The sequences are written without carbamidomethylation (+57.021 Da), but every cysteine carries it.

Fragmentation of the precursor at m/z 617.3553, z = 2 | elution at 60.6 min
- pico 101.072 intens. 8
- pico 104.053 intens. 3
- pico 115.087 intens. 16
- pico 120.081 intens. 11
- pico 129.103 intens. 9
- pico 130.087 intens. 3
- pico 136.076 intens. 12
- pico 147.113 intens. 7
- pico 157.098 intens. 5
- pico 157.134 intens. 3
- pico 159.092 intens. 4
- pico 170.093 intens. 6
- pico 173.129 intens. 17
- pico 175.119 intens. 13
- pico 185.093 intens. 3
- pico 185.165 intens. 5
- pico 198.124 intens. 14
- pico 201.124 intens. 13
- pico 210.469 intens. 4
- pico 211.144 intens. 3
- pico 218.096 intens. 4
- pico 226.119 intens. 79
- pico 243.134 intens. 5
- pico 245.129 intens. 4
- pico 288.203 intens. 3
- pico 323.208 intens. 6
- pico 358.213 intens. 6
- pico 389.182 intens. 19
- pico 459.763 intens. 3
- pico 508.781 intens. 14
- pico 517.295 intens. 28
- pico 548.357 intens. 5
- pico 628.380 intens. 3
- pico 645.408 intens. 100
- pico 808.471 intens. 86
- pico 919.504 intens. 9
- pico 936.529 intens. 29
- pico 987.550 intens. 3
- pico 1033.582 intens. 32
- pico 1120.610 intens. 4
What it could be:
#1 ISPQYPFLLR (very strong, 99%)
Modified residues: none; Chemical formula: C60H92N14O14; Calculated monoisotopic mass: 1232.6917 Da; Matched intensity: 87%; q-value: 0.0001; Protein: chitinase (LOC116307000, A0A6P8J0J2); Location: 93-102; Stretches of unproven order: F7-L8
Assignments: y1 175.119 | y2 288.203 | y4 548.357 | y5 645.408 | y5++ 323.208 | y6 808.471 | y7 936.529 | y8 1033.582 | y8++ 517.295 | y9 1120.610 | b2 201.124 | y5-NH3 628.380 | y7-NH3 919.504 | y8-NH3++ 508.781 | a2 173.129 | int(SP-CO) 157.098 | int(SP) 185.093 | int(PQ-CO) 198.124 | int(PQ) 226.119 | int(PF) 245.129 | int(PFL) 358.213 | int(PQY) 389.182 | imm(Q) 101.072 | imm(F) 120.081 | imm(Y) 136.076

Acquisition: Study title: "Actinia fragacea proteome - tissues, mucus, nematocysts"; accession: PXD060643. Material from Actinia fragacea was analysed. Sample conditions: extract: SDT buffer protein extract, trypsin digest. Enzyme used for proteolysis: trypsin. Which instrument and fragmentation? Q Exactive HF and HCD.